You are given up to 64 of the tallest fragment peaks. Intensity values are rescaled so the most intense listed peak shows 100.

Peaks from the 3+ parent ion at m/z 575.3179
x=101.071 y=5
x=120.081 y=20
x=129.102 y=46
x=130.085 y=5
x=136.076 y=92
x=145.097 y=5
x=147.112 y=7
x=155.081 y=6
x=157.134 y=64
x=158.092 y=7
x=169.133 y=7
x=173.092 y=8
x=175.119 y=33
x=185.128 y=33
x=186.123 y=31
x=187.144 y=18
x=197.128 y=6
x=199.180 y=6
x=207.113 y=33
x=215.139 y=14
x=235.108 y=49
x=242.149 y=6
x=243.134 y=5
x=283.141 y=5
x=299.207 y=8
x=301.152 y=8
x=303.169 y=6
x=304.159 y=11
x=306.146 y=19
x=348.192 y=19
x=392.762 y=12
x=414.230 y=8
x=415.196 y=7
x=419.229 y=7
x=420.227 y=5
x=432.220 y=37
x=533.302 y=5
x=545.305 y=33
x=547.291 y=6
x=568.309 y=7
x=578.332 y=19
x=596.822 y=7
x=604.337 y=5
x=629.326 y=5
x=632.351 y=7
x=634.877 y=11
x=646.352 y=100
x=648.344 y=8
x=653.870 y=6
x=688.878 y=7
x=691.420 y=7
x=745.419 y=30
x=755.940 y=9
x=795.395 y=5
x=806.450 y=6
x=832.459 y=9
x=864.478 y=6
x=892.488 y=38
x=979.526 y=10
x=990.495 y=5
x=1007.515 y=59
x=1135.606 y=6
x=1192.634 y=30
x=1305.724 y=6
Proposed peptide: LAYALGKDFVTLQER - near certain
PTMs: none; Molecular formula: C79H126N20O23; Calculated mass: 1722.9305 Da; Backbone bonds with an ion: 13 of 14; Neutral mass: 1722.932 Da
Fragment matches:
  175.119 y1
  304.159 y2
  432.220 y3
  545.305 y4
  646.352 y5
  745.419 y6
  892.488 y7
  1007.515 y8
  1135.606 y9
  568.309 y9^2
  1192.634 y10
  596.822 y10^2
  1305.724 y11
  688.878 y12^2
  185.128 b2
  348.192 b3
  419.229 b4
  832.459 b8
  979.526 b9
  158.092 y1-NH3
  415.196 y3-NH3
  629.326 y5-NH3
  990.495 y8-NH3
  157.134 a2
  186.123 int GK
  187.144 int TL-CO
  197.128 int TL-H2O
  207.113 int AY-CO
  215.139 int TL
  235.108 int AY
  242.149 int LQ
  299.207 int LGK
  301.152 int GKD
  306.146 int AYA
  101.071 imm(Q)
  120.081 imm(F)
  136.076 imm(Y)

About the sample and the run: Spectra were acquired by HCD fragmentation. No biological sample was used; the peptides were synthesised.